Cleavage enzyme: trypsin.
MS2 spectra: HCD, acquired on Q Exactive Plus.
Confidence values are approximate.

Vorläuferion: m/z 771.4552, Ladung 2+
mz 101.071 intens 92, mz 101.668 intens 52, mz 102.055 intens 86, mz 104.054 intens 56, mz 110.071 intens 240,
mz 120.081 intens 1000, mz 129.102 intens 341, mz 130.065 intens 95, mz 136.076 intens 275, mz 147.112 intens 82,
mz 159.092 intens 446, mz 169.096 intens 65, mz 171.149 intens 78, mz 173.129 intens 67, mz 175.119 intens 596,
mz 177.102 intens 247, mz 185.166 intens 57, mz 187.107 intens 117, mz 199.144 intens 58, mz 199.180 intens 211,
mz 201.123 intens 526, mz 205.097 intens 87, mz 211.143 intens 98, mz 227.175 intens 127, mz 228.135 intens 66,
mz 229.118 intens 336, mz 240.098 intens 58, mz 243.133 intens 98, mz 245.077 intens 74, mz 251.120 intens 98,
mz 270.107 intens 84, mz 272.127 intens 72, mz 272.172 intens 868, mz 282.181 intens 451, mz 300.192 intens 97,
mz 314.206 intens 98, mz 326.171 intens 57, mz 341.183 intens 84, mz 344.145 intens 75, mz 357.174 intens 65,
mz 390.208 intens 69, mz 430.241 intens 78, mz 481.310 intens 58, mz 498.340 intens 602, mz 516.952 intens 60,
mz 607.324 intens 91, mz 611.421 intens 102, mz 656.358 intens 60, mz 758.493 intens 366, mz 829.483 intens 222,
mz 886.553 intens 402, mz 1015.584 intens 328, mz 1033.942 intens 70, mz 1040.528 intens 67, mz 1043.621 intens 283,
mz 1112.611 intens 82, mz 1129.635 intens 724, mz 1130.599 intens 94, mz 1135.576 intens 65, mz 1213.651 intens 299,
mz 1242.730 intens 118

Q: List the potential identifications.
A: {"VSLLNEQFLPLIR": "confident"}

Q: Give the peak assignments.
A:
175.119  y1
498.340  y4
611.421  y5
758.493  y6
886.553  y7
1015.584  y8
1129.635  y9
1242.730  y10
187.107  b2
300.192  b3
656.358  b6
481.310  y4-NH3
1112.611  y9-NH3
169.096  b2-H2O
282.181  b3-H2O
173.129  SL-CO internal
199.180  LL-CO internal
201.123  SL internal
211.143  LP internal
227.175  LL internal
228.135  LN internal
314.206  SLL internal
101.071  imm(Q)
102.055  imm(E)
120.081  imm(F)